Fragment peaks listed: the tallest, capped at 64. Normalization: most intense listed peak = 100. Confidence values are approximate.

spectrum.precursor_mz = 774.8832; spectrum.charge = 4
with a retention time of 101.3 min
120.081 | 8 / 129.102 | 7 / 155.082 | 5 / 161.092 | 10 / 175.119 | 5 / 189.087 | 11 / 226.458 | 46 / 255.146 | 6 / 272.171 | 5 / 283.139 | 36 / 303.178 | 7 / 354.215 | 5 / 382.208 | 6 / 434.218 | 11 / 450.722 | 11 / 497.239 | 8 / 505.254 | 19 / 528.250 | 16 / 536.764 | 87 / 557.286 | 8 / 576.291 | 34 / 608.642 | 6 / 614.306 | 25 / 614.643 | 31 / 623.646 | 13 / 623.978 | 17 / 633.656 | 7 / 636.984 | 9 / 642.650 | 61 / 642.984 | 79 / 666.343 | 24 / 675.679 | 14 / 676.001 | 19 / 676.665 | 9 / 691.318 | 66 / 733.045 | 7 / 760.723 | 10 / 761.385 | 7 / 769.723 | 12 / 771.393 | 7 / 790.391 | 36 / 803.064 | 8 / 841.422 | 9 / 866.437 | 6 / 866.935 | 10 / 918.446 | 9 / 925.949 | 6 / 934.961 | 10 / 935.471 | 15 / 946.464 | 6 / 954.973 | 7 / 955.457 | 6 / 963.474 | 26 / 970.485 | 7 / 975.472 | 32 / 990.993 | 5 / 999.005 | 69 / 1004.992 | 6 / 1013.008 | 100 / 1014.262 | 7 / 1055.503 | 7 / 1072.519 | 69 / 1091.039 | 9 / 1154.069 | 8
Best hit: TSAGTRQPQFISRDWHGVPGQVDAAMAGR (firm, 99%)
Calculated mass: 3095.5108 Da | Share of listed intensity explained: 71% | Bonds covered: 16 of 28 | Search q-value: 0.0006 | Observed mass: 3095.504 Da | Residues whose order the peaks leave open: T1-S2, G4-I11, S12-W15, A27-G28
Annotation: 120.081 (imm(F)), 155.082 (int(PG)), 161.092 (a2), 175.119 (y1), 189.087 (b2), 283.139 (int(PGQ)), 303.178 (y3), 382.208 (int(VPGQ)), 434.218 (y4), 450.722 (y9-H2O 2+), 497.239 (int(PGQVD)), 505.254 (y5), 528.250 (y11-NH3 2+), 536.764 (y11 2+), 576.291 (y6), 623.646 (b16 3+), 623.978 (b16 3+ isotope), 642.650 (b17 3+), 642.984 (b17 3+ isotope), 675.679 (b18 3+), 691.318 (y7), 769.723 (b21 3+), 790.391 (y8), 866.437 (b15 2+), 866.935 (b15 2+ isotope), 918.446 (y9), 925.949 (b16-H2O 2+), 934.961 (b16 2+), 935.471 (b16 2+ isotope), 946.464 (y26 3+), 955.457 (y18 2+), 963.474 (b17 2+), 975.472 (y10), 1013.008 (b18 2+), 1055.503 (y11-NH3), 1072.519 (y11), 1154.069 (b21 2+)

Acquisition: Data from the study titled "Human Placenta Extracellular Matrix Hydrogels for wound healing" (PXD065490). Taxonomy: Homo sapiens. Conditions of this sample: material: decellularized placental extracellular matrix. Proteolysis: trypsin. Acquisition instrument: Orbitrap Exploris 480.